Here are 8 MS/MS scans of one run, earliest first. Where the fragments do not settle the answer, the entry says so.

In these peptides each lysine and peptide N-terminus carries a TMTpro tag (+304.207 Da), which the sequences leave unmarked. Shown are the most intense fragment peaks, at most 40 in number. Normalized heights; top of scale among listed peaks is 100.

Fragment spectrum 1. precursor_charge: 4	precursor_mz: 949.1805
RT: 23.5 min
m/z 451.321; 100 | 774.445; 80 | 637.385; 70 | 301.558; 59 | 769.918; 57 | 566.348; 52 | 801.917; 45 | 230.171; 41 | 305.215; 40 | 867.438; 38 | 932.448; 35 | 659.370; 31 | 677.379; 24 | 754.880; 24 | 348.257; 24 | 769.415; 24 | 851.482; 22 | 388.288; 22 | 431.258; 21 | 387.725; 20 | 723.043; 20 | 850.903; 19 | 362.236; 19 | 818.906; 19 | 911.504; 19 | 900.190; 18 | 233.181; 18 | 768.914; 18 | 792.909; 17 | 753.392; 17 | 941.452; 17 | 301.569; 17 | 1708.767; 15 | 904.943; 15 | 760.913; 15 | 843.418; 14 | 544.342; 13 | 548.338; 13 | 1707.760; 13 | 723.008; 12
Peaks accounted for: y1 +K at 451.321 | y2 +D at 566.348 | y3 +A at 637.385 | y4 +H at 774.445 | y4++ at 387.725 | y5 +H at 911.504 | y11++ at 754.880 | y12++ +Q at 818.906 | y13++ +P at 867.438 | b1 +G at 362.236 | y2-H2O at 548.338 | b2-H3PO4 at 431.258 | b3-H3PO4 at 544.342 | b4-H3PO4 at 659.370 | internal DEK at 677.379 | tag ion at 305.215
Match: GS[Phospho]LDS[Phospho]DNDDEKDPQHSSNATHHADK isolated at M+1
Estimated confidence: probable, 85%
Also possible: GS[Phospho]LDS[Phospho]DN[Deamidated]DDEKDPQHSSNATHHADK [unlikely, 10%]
The extra dalton could be deamidation or an isotope peak.
Bonds covered: 9 of 24 | Measured neutral mass: 3792.693 Da (M+1 peak) | Stretches of unproven order: S2-D12, H15-T20

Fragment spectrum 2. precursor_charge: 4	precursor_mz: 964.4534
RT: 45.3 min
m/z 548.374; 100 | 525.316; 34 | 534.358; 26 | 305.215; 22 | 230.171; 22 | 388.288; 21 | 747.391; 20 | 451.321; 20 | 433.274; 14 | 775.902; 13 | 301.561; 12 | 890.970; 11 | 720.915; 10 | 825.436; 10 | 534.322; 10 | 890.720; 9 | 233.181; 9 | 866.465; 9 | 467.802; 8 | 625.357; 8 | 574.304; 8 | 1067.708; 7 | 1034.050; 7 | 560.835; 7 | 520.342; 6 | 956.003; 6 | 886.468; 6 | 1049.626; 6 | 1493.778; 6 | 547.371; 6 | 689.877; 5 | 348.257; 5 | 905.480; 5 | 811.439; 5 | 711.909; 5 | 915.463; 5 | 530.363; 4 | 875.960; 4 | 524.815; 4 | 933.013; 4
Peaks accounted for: none made
Match: unknown
Measured neutral mass: 3853.784 Da

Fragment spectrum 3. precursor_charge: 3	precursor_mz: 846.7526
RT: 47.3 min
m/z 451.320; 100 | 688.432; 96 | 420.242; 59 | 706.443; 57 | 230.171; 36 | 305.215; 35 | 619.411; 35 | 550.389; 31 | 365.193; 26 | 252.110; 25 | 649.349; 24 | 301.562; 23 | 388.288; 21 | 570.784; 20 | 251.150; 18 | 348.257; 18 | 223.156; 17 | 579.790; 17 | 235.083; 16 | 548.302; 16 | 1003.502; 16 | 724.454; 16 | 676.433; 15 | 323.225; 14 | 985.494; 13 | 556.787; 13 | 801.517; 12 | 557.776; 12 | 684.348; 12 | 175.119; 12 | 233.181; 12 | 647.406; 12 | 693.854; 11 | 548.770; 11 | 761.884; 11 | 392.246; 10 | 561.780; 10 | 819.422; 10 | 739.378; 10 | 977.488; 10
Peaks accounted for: y1 +K at 451.320 | y2 +V at 550.389 | b1 +D at 420.242 | b2 +Q at 548.302 | b3 +T at 649.349 | y3-H3PO4 at 619.411 | y4-H3PO4 at 706.443 | b5-H3PO4 at 819.422 | b8-H3PO4++ at 579.790 | b11-H3PO4++ at 761.884 | a1 at 392.246 | internal HIN at 365.193 | tag ion at 305.215
Match: DQTTS[Phospho]TTHINHISS[Phospho]VK isolated at M+1
Estimated confidence: unlikely, 25%
Also possible: DQTTSTT[Phospho]HINHISS[Phospho]VK isolated at M+1 [unlikely, 20%]; DQTT[Phospho]STTHINHISS[Phospho]VK isolated at M+1 [unlikely, 20%]; DQTTST[Phospho]THINHISS[Phospho]VK isolated at M+1 [unlikely, 10%]
Localization is not certain.
Measured neutral mass: 2537.236 Da (M+1 peak)

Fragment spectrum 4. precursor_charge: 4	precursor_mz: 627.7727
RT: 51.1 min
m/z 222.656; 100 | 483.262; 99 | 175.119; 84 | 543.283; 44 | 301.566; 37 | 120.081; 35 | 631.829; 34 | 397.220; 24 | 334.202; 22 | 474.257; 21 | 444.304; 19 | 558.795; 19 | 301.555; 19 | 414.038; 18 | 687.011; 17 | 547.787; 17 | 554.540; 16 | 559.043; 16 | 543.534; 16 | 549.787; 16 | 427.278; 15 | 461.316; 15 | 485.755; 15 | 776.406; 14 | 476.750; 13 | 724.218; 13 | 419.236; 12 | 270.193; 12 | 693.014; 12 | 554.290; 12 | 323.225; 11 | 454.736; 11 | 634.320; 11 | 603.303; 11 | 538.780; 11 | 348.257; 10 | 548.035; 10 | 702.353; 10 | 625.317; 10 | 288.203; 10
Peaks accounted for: y1 +R at 175.119 | y3 +IR at 444.304 | y3++ at 222.656 | y6++ +FSD at 397.220 | b1 +R at 461.316 | y3-NH3 at 427.278 | y6-NH3 at 776.406 | y8-H3PO4++ at 474.257 | b3-H3PO4++ at 334.202 | b6-H3PO4++ at 485.755 | internal IR at 270.193 | Imm-F at 120.081
Match: RHS[Phospho]TSDLS[Phospho]DAT[Phospho]FSDIRR
Estimated confidence: unlikely, 25%
Also possible: RHS[Phospho]TS[Phospho]DLS[Phospho]DATFSDIRR [unlikely, 20%]; RHS[Phospho]TS[Phospho]DLSDAT[Phospho]FSDIRR [unlikely, 15%]; RHS[Phospho]T[Phospho]SDLS[Phospho]DATFSDIRR [unlikely, 10%]
Localization is not certain.
Measured neutral mass: 2507.062 Da

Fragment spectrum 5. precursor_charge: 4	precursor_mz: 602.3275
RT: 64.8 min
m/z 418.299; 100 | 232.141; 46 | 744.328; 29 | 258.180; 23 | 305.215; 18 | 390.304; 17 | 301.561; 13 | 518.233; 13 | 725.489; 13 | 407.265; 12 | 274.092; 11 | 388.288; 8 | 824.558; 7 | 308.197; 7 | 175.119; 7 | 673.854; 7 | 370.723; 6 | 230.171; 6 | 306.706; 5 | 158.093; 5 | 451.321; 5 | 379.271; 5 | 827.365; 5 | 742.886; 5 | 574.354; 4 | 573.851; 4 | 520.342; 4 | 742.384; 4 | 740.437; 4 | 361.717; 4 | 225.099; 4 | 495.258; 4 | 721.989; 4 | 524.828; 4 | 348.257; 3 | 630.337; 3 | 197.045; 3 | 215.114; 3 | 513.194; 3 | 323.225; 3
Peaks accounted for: y1 +R at 175.119 | y2 +G at 232.141 | y5 +GNN[Deamidated] at 518.233 | y7 +PE at 744.328 | b1 +I at 418.299 | b4 +PPL at 725.489 | b5 +V at 824.558 | b7++ +HS at 524.828 | y1-NH3 at 158.093 | y2-NH3 at 215.114 | y8-H3PO4 at 827.365 | y9-H3PO4++ at 630.337 | y10-H3PO4++ at 673.854 | y11-H3PO4++ at 742.384 | a1 at 390.304 | internal HS at 225.099 | internal PPL at 308.197 | internal PPLV at 407.265 | internal PEGNN[Deamidated] at 513.194 | internal SK at 520.342 | tag ion at 305.215 | y11-H3PO4++ 13C at 742.886
Match: IPPLVHSKT[Phospho]PEGNN[Deamidated]GR isolated at M+1
Estimated confidence: possible, 60%
Measured neutral mass: 2405.281 Da (M+1 peak)

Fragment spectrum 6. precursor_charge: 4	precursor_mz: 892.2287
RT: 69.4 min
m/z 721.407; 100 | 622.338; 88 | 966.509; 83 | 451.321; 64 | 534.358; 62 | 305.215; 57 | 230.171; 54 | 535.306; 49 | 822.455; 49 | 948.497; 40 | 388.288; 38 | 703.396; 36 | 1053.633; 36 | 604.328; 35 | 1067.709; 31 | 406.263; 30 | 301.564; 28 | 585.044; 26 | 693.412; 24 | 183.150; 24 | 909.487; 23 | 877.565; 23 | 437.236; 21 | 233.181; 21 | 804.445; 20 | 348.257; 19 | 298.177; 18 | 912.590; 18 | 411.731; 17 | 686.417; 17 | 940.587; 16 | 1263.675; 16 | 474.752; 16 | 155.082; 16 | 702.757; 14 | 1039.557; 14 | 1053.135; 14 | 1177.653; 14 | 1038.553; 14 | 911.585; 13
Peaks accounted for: y1 +K at 451.321 | y4 +PSK at 1067.709 | y4++ at 534.358 | y18+++ at 948.497 | b1 +T at 406.263 | b2 +E at 535.306 | b3 +S at 622.338 | b4 +V at 721.407 | b5 +T at 822.455 | b6 +S at 909.487 | b7 +G at 966.509 | b10 +PLS at 1263.675 | b3-H2O at 604.328 | b4-H2O at 703.396 | b5-H2O at 804.445 | a4 at 693.412 | internal GP at 155.082 | internal PLS at 298.177 | tag ion at 305.215
Match: TESVTSGPLSPEGS[Phospho]PSKS[Phospho]PSKK isolated at M+2
Estimated confidence: possible, 50%
Also possible: TESVTSGPLSPEGSPS[Phospho]KS[Phospho]PSKK isolated at M+2 [unlikely, 15%]; TESVTSGPLS[Phospho]PEGSPSKS[Phospho]PSKK isolated at M+2 [unlikely, 10%]; TESVTSGPLSPEGS[Phospho]PS[Phospho]KSPSKK isolated at M+2 [unlikely, 5%]
Localization is not certain.
Measured neutral mass: 3564.886 Da (M+2 peak)

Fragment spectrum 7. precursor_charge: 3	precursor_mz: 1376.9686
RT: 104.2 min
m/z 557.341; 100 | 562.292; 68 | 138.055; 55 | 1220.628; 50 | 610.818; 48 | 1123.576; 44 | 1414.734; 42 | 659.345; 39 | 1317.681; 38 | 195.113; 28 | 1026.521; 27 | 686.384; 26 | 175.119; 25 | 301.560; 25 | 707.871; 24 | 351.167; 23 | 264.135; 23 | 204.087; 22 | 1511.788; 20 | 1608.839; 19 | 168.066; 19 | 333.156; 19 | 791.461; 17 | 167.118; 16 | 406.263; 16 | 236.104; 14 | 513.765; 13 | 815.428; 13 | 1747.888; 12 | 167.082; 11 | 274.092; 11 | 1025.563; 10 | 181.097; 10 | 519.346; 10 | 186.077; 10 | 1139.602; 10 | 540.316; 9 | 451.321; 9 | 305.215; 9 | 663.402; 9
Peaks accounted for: y1 +R at 175.119 | y5 at 557.341 | y6 +E at 686.384 | y7 +E at 815.428 | y9 +PN at 1026.521 | y9++ at 513.765 | y10 +P at 1123.576 | y10++ at 562.292 | y11 +P at 1220.628 | y11++ at 610.818 | y12 +P at 1317.681 | y12++ at 659.345 | y13 +P at 1414.734 | y13++ at 707.871 | y14 +P at 1511.788 | y15 +P at 1608.839 | b1 +T at 406.263 | b2 +L at 519.346 | b4 +GS at 663.402 | b5 +Q at 791.461 | b7 +SF at 1025.563 | b8 +N at 1139.602 | y5-NH3 at 540.316 | internal PP-CO at 167.118 | internal PP at 195.113 | tag ion at 305.215
Match: TLGSQSFNTSDSTM[Oxidation]LT[Phospho]PPSS[Phospho]PPPPPPPNEEPATLR isolated at M+1
Estimated confidence: unlikely, 15%
Also possible: TLGSQSFNTS[Phospho]DSTM[Oxidation]LTPPSS[Phospho]PPPPPPPNEEPATLR isolated at M+1 [unlikely, 10%]; TLGSQSFNT[Phospho]SDSTM[Oxidation]LTPPSS[Phospho]PPPPPPPNEEPATLR isolated at M+1 [unlikely, 10%]; TLGSQSFNTSDS[Phospho]TM[Oxidation]LTPPSS[Phospho]PPPPPPPNEEPATLR isolated at M+1 [unlikely, 10%]
Localization is not certain.
Measured neutral mass: 4127.884 Da (M+1 peak)

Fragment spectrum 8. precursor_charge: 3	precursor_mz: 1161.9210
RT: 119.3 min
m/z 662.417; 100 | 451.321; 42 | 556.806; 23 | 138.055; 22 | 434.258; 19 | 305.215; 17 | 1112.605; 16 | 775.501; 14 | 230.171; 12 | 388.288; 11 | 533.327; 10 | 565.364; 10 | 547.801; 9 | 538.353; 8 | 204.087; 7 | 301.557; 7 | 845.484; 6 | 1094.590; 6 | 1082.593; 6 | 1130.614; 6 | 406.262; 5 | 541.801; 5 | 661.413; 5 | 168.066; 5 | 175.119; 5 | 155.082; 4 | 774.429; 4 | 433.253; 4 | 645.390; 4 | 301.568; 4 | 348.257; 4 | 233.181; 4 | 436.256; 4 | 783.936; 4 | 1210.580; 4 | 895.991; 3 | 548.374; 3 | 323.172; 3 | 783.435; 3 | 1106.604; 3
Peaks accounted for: y1 +K at 451.321 | y2 +N at 565.364 | y3 +P at 662.417 | y4 +I at 775.501 | y7 +SED at 1106.604 | b1 +E at 434.258 | b2 +V at 533.327 | y3-NH3 at 645.390 | b5-H2O at 845.484 | b8-H3PO4 at 1130.614 | b8-H2O at 1210.580 | a1 at 406.262 | internal PG at 155.082 | tag ion at 305.215
Match: EVSSRPST[Phospho]PGLSVVSGIS[Phospho]ATSEDIPNK isolated at M+1
Estimated confidence: unlikely, 10%
Also possible: EVSSRPST[Phospho]PGLSVVS[Phospho]GISATSEDIPNK isolated at M+1 [unlikely, 10%]; EVSSRPST[Phospho]PGLS[Phospho]VVSGISATSEDIPNK isolated at M+1 [unlikely, 10%]; EVSS[Phospho]RPSTPGLSVVSGIS[Phospho]ATSEDIPNK isolated at M+1 [unlikely, 5%]
Localization is not certain.
Measured neutral mass: 3482.741 Da (M+1 peak)

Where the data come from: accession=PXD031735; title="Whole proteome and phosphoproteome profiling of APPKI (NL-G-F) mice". In terms of species, the sample is from Mus musculus. The sample: material: brain. Proteins were subjected to digestion with trypsin. Instrument: Q Exactive HF (fragmentation by HCD).